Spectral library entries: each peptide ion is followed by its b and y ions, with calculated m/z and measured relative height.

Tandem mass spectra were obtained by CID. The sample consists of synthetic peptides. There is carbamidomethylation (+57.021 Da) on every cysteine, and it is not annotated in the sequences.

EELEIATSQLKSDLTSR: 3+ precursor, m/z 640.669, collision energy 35
238.645  1 = y4++
259.092  2 = b2+
262.151  1 = y2+
296.158  1 = y5++
339.674  1 = y6++
363.199  4 = y3+
372.177  1 = b3+
403.722  5 = y7++
460.264  4 = y8++
476.283  6 = y4+
501.219  3 = b4+
524.293  4 = y9++
567.809  37 = y10++
591.310  4 = y5+
614.303  4 = b5+
618.333  39 = y11++
621.832  10 = b11++
653.852  100 = y12++
678.342  9 = y6+
685.340  1 = b6+
710.394  70 = y13++
722.862  2 = b13++
774.915  25 = y14++
786.388  1 = b7+
806.437  1 = y7+
829.928  1 = b15++
831.457  30 = y15++
873.420  1 = b8+
873.444  1 = b16++
919.521  1 = y8+
1001.479  1 = b9+
1047.579  1 = y9+
1114.563  1 = b10+
1242.658  1 = b11+

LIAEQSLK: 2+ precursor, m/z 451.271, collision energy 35
147.113  1 = y1+
227.175  28 = b2+
260.197  1 = y2+
298.213  2 = b3+
338.187  1 = y6++
347.229  1 = y3+
394.729  1 = y7++
427.255  2 = b4+
475.287  2 = y4+
555.314  1 = b5+
604.330  5 = y5+
642.346  1 = b6+
675.367  100 = y6+
755.430  1 = b7+
788.451  2 = y7+

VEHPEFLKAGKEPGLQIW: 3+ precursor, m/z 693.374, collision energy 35
205.097  4 = y1+
229.118  1 = b2+
232.119  1 = b4++
296.640  1 = b5++
318.181  10 = y2+
366.177  20 = b3+
370.174  1 = b6++
426.716  1 = b7++
446.240  1 = y3+
463.230  1 = b4+
490.764  2 = b8++
514.282  1 = y9++
526.282  3 = b9++
549.801  14 = y10++
554.793  1 = b10++
559.324  1 = y4+
592.273  4 = b5+
613.848  7 = y11++
616.345  32 = y5+
670.390  1 = y12++
683.362  7 = b12++
713.398  9 = y6+
731.888  2 = b13++
739.341  5 = b6+
743.924  3 = y13++
760.399  2 = b14++
808.446  4 = y14++
816.941  12 = b15++
842.441  2 = y7+
852.425  14 = b7+
856.972  87 = y15++
880.970  100 = b16++
925.502  29 = y16++
937.512  86 = b17++
970.536  1 = y8+
980.520  5 = b8+
990.023  2 = y17++
1027.557  6 = y9+
1051.557  1 = b9+
1098.594  6 = y10+
1108.579  1 = b10+
1226.689  1 = y11+
1236.674  1 = b11+
1339.773  1 = y12+
1365.716  1 = b12+
1486.842  1 = y13+
1615.884  1 = y14+

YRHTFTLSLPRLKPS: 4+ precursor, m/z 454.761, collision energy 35
153.082  1 = b3+++
166.102  1 = y3++
200.799  1 = y5+++
203.103  15 = y2+
229.119  2 = b3++
233.150  1 = y6+++
269.470  1 = b6+++
270.845  4 = y7+++
279.643  10 = b4++
299.855  1 = y8+++
320.172  6 = b2+
331.198  7 = y3+
336.175  1 = b8+++
337.550  1 = y9+++
349.221  4 = y6++
353.177  16 = b5++
373.870  1 = b9+++
403.701  4 = b6++
405.763  7 = y7++
406.221  7 = b10+++
420.255  3 = y11+++
444.282  3 = y4+
449.279  5 = y8++
453.938  1 = y12+++
457.231  1 = b3+
458.254  1 = b11+++
460.243  1 = b7++
499.624  2 = y13+++
503.759  4 = b8++
538.647  2 = b13+++
551.658  4 = y14+++
556.345  100 = y10++
558.278  7 = b4+
560.301  2 = b9++
570.998  4 = b14+++
600.383  1 = y5+
629.880  20 = y11++
680.403  4 = y12++
686.878  1 = b11++
697.436  9 = y6+
705.347  10 = b5+
743.420  1 = b12++
806.394  1 = b6+
807.467  1 = b13++
810.520  3 = y7+
897.552  4 = y8+
919.478  1 = b7+
1010.636  1 = y9+
1111.683  1 = y10+

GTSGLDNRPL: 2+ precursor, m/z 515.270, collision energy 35
159.076  2 = b2+
229.155  28 = y2+
246.108  1 = b3+
303.130  3 = b4+
364.208  5 = y6++
385.256  14 = y3+
392.719  5 = y7++
401.196  1 = b8++
416.214  20 = b5+
436.235  83 = y8++
449.723  7 = b9++
486.759  3 = y9++
499.299  31 = y4+
531.241  7 = b6+
614.326  100 = y5+
645.284  3 = b7+
727.410  16 = y6+
784.431  33 = y7+
801.385  36 = b8+
871.463  16 = y8+
898.438  1 = b9+

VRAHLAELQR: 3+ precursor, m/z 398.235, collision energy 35
152.092  1 = y2++
164.111  1 = b3++
175.119  7 = y1+
232.640  17 = b4++
256.177  1 = b2+
273.156  1 = y4++
289.182  90 = b5++
303.178  14 = y2+
308.674  5 = y5++
324.701  76 = b6++
327.214  4 = b3+
365.216  20 = y6++
389.222  74 = b7++
416.262  34 = y3+
433.746  1 = y7++
445.764  10 = b8++
464.273  100 = b4+
469.264  3 = y8++
509.793  7 = b9++
545.304  93 = y4+
547.315  5 = y9++
577.357  11 = b5+
616.341  77 = y5+
648.394  6 = b6+
729.425  7 = y6+
777.437  2 = b7+
890.521  1 = b8+

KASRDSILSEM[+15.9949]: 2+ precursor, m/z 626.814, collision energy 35
200.139  5 = b2+
287.171  1 = b3+
295.096  7 = y2+
323.169  2 = b6++
379.711  2 = b7++
382.128  17 = y3+
436.253  8 = b8++
443.272  6 = b4+
479.769  11 = b9++
495.212  17 = y4+
527.248  8 = y9++
544.291  100 = b10++
558.299  31 = b5+
608.296  45 = y5+
645.331  5 = b6+
695.328  12 = y6+
758.416  37 = b7+
810.355  5 = y7+
871.500  71 = b8+
958.532  18 = b9+
966.456  2 = y8+
1053.488  25 = y9+
1087.574  53 = b10+
1124.525  17 = y10+

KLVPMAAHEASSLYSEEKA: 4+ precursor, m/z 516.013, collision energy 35
171.131  1 = b3++
174.100  1 = y3++
218.150  2 = y2+
242.186  2 = b2+
282.137  11 = y5++
283.499  2 = b8+++
285.178  1 = b5++
326.513  1 = b9+++
341.255  5 = b3+
347.193  7 = y3+
350.192  1 = b10+++
356.215  1 = b7++
363.669  22 = y6++
379.202  2 = b11+++
408.213  3 = b12+++
420.211  3 = y7++
424.744  3 = b8++
438.307  2 = b4+
445.908  14 = b13+++
463.727  3 = y8++
476.235  11 = y4+
489.265  9 = b9++
498.235  29 = y14+++
500.262  27 = b14+++
507.243  32 = y9++
529.273  13 = b15+++
541.915  2 = y15+++
563.267  40 = y5+
568.300  14 = b11++
569.348  4 = b5+
572.287  3 = b16+++
574.266  2 = y16+++
607.283  1 = y11++
607.289  1 = y17+++
611.816  43 = b12++
615.301  10 = b17+++
640.385  5 = b6+
644.984  13 = y18+++
658.000  61 = b18+++
668.358  100 = b13++
726.330  22 = y6+
746.849  2 = y14++
749.890  28 = b14++
793.406  2 = b15++
812.370  1 = y15++
839.415  1 = y7+
848.481  1 = b8+
857.927  1 = b16++
910.430  1 = y17++
922.448  9 = b17++
926.447  1 = y8+
966.972  1 = y18++
977.524  1 = b9+
986.496  1 = b18++
1013.479  1 = y9+
1048.561  1 = b10+
1084.516  1 = y10+
1213.558  1 = y11+